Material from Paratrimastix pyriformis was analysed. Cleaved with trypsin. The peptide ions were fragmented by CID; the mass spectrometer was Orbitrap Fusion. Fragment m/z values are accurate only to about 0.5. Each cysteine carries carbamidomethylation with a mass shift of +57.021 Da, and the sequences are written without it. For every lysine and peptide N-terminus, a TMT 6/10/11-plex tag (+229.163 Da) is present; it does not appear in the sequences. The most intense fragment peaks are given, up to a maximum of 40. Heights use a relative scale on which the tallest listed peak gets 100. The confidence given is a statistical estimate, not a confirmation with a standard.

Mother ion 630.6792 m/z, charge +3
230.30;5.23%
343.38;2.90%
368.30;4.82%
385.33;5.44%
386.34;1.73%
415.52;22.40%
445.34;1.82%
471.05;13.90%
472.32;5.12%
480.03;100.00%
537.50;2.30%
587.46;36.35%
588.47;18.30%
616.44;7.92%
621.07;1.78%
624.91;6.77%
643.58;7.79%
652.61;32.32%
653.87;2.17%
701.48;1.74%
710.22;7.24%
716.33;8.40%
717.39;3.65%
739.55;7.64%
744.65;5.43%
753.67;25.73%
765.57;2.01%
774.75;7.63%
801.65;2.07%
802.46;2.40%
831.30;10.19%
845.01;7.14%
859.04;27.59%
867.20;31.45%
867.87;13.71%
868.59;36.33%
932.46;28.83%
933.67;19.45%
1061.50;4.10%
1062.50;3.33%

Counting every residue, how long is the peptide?
12 residues.

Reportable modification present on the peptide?
Nope.

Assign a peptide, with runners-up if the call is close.
LEDETDESKPLR
Assignment confidence: confident, 99%
Other possibilities: none

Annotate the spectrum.
480.03 = y6^2+, 587.46 = b3, 652.61 = y9^2+, 932.46 = b6, 753.67 = b9^2+, 415.52 = y5^2+, 588.47 = b3 M+1, 471.05 = y6-H2O^2+, 716.33 = b4, 643.58 = y9-H2O^2+, 774.75 = y11^2+, 710.22 = y10^2+, 624.91 = prec-H2O^3+, 385.33 = y3, 744.65 = b9-H2O^2+, 472.32 = b2, 368.30 = y3-NH3, 1061.50 = b7, 717.39 = b4 M+1, 1062.50 = b7 M+1, 343.38 = b1, 537.50 = y7^2+, 765.57 = y11-H2O^2+, 386.34 = y3 M+1

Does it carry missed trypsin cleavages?
The peptide contains none.